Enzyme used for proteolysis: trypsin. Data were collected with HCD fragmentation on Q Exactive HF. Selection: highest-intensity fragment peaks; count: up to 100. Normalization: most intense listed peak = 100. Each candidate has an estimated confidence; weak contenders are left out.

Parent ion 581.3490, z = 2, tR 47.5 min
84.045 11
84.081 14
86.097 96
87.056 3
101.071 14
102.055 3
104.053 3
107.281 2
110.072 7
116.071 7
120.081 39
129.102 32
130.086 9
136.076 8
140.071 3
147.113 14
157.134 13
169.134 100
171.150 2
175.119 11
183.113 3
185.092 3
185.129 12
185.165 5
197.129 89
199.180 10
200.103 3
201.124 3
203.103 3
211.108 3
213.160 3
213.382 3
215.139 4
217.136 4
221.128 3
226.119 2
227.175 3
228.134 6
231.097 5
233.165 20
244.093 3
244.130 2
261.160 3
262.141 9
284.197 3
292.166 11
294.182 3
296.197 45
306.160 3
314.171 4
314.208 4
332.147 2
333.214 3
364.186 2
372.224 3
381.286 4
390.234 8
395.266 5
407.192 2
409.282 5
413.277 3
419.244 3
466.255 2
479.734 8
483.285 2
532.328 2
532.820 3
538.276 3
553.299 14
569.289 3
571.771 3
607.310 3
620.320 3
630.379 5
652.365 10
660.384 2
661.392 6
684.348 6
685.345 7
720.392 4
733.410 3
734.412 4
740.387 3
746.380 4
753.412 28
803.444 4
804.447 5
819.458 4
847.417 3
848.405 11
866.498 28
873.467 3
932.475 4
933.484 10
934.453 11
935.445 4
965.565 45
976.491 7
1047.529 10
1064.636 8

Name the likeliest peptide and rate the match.
PVVITVYKDK (confidence 99%)

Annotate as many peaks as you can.
  84.081 Imm-K-NH3
  86.097 Imm-L/I
  129.102 y1-H2O
  130.086 y1-NH3
  136.076 Imm-Y
  147.113 y1
  169.134 a2
  183.113 TV-H2O internal
  185.165 VI-CO internal
  197.129 b2
  201.124 TV internal
  213.160 VI internal
  215.139 IT internal
  244.130 y2-H2O
  262.141 y2
  292.166 YK internal
  296.197 b3
  314.208 VIT internal
  364.186 TVY internal
  372.224 y3-H2O
  381.286 a4
  390.234 y3
  407.192 YKD internal
  409.282 b4
  413.277 VVIT internal
  483.285 y8 2+
  532.820 y9 2+
  553.299 y4
  652.365 y5
  753.412 y6
  866.498 y7
  965.565 y8
  1064.636 y9

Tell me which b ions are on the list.
b2, b3 and b4.

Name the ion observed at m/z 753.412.
m/z 753.412 corresponds to y6, i.e. the last 6 residues (TVYKDK), charge 1+.

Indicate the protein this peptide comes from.
Large ribosomal subunit protein uL11 (rplK, A0A1H4J7J5, Maribacter dokdonensis), residues 55 to 64 (shared; other genes: 1).

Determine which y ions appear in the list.
y1, y2, y3, y4, y5, y6, y7, y8 and y9.